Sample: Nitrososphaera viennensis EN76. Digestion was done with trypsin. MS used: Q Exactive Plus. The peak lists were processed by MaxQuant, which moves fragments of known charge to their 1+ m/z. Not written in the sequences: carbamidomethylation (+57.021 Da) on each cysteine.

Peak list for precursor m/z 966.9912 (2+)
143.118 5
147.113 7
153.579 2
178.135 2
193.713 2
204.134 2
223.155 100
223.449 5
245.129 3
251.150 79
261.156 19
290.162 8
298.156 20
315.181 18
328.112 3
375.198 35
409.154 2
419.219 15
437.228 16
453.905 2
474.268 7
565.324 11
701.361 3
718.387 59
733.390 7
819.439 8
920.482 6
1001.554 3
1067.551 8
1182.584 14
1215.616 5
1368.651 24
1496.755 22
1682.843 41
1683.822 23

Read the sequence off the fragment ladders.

The precursor at m/z 966.9912 with charge 2+ has a neutral mass of 1931.968 Da.

From a start of water plus a proton (19.018), the y ions read from the C-terminal end:
y1 147.113: +128.095 = K
y2 204.134: +57.021 = G
y3 261.156: +57.022 = G
y4 375.198: +114.042 = N
y5 474.268: +99.070 = V
y7 718.387: +244.119 = a gap (could be F + P, or L/I + M, in either order)
y8 819.439: +101.052 = T
y9 920.482: +101.043 = T
y10 1067.551: +147.069 = F
y11 1182.584: +115.033 = D
y12 1368.651: +186.067 = W
y13 1496.755: +128.104 = K
y14 1682.843: +186.088 = W
Interval from the last y ion to the full peptide (MH+): 250.13 = a gap (could be H + L/I, in either order)

We read the b series from the N-terminus, starting from a proton (1.007):
b2 251.150: +250.143 = a gap (could be H + L/I, in either order)
b3 437.228: +186.078 = W
b4 565.324: +128.096 = K

That gives {250.143}WKWDFTT{244.119}VNGGK; these steps do not settle the rest.

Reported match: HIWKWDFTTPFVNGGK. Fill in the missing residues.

250.143 Da is HI, whose residues add up to 250.143.
244.119 Da is PF, whose residues add up to 244.121.
Peptide mass: 1931.968 Da (calculated).

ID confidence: near certain, 99%
Assignments: 223.155: a2 | 251.150: b2 | 718.387: y7 | 1682.843: y14 | 375.198: y4 | 1368.651: y12 | 1496.755: y13 | 261.156: y3 | 315.181: internal-WK | 437.228: b3 | 419.219: b3-H2O | 1182.584: y11 | 565.324: b4 | 819.439: y8 | 1067.551: y10 | 474.268: y5 | 733.390: b5-H2O | 147.113: y1 | 920.482: y9 | 701.361: y7-NH3 | 245.129: internal-PF | 204.134: y2